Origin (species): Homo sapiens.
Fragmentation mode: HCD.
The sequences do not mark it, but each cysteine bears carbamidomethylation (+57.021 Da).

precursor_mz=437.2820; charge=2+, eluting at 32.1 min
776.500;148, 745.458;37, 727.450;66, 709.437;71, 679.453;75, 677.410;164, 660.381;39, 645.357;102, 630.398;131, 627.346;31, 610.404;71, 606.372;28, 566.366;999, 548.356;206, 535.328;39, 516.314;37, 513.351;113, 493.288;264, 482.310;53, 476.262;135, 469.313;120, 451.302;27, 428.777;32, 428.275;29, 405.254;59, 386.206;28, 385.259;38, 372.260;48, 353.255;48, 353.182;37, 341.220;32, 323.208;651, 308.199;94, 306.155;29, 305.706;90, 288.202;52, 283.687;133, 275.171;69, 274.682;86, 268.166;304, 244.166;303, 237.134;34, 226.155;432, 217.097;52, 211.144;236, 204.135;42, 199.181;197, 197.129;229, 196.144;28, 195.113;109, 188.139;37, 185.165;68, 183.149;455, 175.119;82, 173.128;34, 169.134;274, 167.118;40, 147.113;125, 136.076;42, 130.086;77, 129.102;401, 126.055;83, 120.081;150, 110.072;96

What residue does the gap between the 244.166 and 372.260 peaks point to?
gap=128.094; residue=lysine (K); residue mass=128.095

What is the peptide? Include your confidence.
- PPLPPKPK	firm, 99%

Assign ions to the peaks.
y1-H2O at 129.102; y1-NH3 at 130.086; y1 at 147.113; a2 at 167.118; b2 at 195.113; y2-H2O at 226.155; y2 at 244.166; y5-NH3 2+ at 275.171; y5 2+ at 283.687; b3 at 308.199; internal-PPK at 323.208; y3 at 372.260; b4 at 405.254; precursor-H2O 2+ at 428.275; y4-H2O at 451.302; y4 at 469.313; y5 at 566.366; b6 at 630.398; y6 at 679.453; b7-H2O at 709.437; b7 at 727.450; y7 at 776.500

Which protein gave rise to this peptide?
Protein FAM110B (FAM110B, Q8TC76), residues 222 to 229 (shared; other genes: 2).

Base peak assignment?
m/z 566.366 is due to y5, that is, the last 5 residues (PPKPK), charge 1+.

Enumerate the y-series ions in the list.
y1, y2, y3, y4, y5, y6 and y7.